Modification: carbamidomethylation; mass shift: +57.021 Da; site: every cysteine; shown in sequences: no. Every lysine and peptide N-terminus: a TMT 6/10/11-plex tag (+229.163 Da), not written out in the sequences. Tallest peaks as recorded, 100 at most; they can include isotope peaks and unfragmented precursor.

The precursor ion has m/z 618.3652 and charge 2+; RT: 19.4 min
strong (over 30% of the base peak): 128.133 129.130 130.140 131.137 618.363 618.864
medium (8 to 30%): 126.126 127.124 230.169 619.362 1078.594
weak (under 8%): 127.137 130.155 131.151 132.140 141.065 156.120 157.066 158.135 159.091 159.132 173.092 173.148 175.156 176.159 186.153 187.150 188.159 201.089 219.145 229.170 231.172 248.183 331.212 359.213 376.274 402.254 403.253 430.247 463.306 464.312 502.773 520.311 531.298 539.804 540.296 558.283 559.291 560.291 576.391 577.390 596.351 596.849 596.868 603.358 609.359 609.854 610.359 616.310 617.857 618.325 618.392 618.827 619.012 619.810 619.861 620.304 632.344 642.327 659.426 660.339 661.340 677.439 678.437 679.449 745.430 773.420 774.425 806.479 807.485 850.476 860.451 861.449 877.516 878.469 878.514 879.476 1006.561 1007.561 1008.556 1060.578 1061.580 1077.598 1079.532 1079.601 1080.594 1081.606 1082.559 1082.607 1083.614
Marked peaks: tag reporter = 126.126, tag reporter = 127.124, tag reporter = 127.137, tag reporter = 128.133, tag reporter = 129.130, tag reporter = 130.140, tag reporter = 131.137, tag reporter = 131.151, tag reporter iso1 = 132.140, intact tag = 230.169, intact tag iso1 = 231.172, b1 = 359.213, y1 = 376.274, a2 = 402.254, b2 = 430.247, y2 = 463.306, y2 iso1 = 464.312, a3 = 531.298, b3 = 559.291, b3 iso1 = 560.291, y3 = 576.391, y3 iso1 = 577.390, p-H2O++ = 609.359, p++ = 618.363, p++ iso1 = 618.864, p++ iso2 = 619.362, p++ iso3 = 619.861, a4 = 632.344, b4-H2O = 642.327, y4-H2O = 659.426, b4 = 660.339, b4 iso1 = 661.340, y4 = 677.439, y4 iso1 = 678.437, a5 = 745.430, b5 = 773.420, b5 iso1 = 774.425, y5 = 806.479, y5 iso1 = 807.485, b6 = 860.451, b6 iso1 = 861.449, y6 = 877.516, y6 iso1 = 878.514
Leading candidate: EAETLSK - 99%
Modified residues: only the fixed ones; Calculated monoisotopic mass: 1234.7175 Da; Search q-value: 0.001; Observed mass: 1234.716 Da

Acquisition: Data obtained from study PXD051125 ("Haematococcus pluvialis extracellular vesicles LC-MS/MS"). Sample conditions: organism: Haematococcus pluvialis; material: extracellular vesicles from culture medium; treatment: high light (350 µmol/m2/s) and sodium acetate (45 mM) stress; extract: exosome protein extraction kit, tryptic peptides; method: TMT labelling, HPLC fractionation, LC-MS/MS. The protease here was trypsin.